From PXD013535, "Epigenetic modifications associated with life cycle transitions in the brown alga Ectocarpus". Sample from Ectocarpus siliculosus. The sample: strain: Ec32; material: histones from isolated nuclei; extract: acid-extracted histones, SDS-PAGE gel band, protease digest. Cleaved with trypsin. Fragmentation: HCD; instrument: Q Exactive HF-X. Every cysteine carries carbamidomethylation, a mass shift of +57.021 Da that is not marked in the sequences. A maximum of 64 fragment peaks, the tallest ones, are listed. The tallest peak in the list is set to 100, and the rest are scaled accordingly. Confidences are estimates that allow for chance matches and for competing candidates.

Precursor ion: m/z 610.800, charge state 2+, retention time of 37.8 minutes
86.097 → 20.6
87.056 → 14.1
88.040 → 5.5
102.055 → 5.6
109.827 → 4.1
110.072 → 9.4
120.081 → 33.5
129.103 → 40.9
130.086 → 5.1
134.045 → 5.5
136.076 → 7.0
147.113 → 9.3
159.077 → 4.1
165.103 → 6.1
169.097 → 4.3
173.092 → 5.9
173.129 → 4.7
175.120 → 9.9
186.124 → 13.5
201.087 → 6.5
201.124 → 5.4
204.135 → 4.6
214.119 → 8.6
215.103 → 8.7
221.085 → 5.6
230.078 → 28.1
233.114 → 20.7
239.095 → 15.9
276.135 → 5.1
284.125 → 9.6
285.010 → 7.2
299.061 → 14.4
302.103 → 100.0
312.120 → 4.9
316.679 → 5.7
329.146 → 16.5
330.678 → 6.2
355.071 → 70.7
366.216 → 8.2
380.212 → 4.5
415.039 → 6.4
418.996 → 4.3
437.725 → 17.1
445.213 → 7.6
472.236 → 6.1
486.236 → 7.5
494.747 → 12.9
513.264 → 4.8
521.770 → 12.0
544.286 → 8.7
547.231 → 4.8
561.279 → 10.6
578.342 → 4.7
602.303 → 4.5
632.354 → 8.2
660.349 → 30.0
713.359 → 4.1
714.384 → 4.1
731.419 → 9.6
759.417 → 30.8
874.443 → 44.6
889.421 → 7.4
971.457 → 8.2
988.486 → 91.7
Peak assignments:
ion	m/z
N immonium	87.056
D immonium	88.040
E immonium	102.055
F immonium	120.081
y(1)	134.045
y(2)-H2O	215.103
y(2)	233.114
b(2)	276.135
y(3)-H2O	329.146
b(5) 2+	330.678
b(6) 2+	380.212
b(7) 2+	437.725
b(8)-NH3 2+	486.236
b(8) 2+	494.747
b(9) 2+	544.286
b(4)	561.279
a(5)	632.354
b(5)	660.349
a(6)	731.419
b(6)	759.417
b(7)	874.443
b(8)-NH3	971.457
b(8)	988.486
Rank 1: FQREVVDNVD
Probability correct: 99%
Mods: none
Explained intensity: 44%
Bond coverage: 7 of 9
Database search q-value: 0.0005
From protein: Adhesin domain-containing protein (Esi_0024_0144, D8LJ91)
Protein's organism: Ectocarpus siliculosus
Observed mass: 1219.585 Da
Cleavage: one end was not made by the enzyme